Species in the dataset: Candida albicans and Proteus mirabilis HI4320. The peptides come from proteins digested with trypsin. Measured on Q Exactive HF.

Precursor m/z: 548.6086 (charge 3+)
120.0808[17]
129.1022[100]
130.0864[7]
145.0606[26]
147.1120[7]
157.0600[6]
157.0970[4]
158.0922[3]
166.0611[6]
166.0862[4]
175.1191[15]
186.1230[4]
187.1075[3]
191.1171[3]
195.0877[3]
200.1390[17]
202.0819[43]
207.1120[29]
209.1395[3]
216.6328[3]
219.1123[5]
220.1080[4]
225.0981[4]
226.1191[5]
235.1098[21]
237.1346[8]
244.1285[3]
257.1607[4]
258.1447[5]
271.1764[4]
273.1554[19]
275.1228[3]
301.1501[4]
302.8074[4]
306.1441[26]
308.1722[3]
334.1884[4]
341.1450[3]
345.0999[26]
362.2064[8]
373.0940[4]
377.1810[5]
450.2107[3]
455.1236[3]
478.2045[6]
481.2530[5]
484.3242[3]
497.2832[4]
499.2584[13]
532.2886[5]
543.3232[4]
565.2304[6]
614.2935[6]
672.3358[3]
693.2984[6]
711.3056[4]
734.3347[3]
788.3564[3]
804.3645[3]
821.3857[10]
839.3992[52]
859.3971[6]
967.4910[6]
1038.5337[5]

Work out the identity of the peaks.
y1 +K 147.1120, y3 +SQ 362.2064, y4 +H 499.2584, y5 +D 614.2935, y7 +PQ 839.3992, y8 +K 967.4910, y9 +A 1038.5337, y12^2 +SFA 672.3358, b2 +SG 145.0606, b3 +G 202.0819, b4 +V 301.1501, y1-H2O 129.1022, y1-NH3 130.0864, y2-H2O 257.1607, y2-NH3 258.1447, y4-H2O 481.2530, y7-H2O 821.3857, a4 273.1554, internal GVS-H2O 226.1191, internal GVS 244.1285, internal AAK 271.1764, internal SFA 306.1441, internal PQD 341.1450, internal SFAA 377.1810, internal PQDH 478.2045, internal PQDHSQ 693.2984, imm. F 120.0808

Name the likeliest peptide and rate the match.
SGGVSFAAKPQDHSQK - 0.99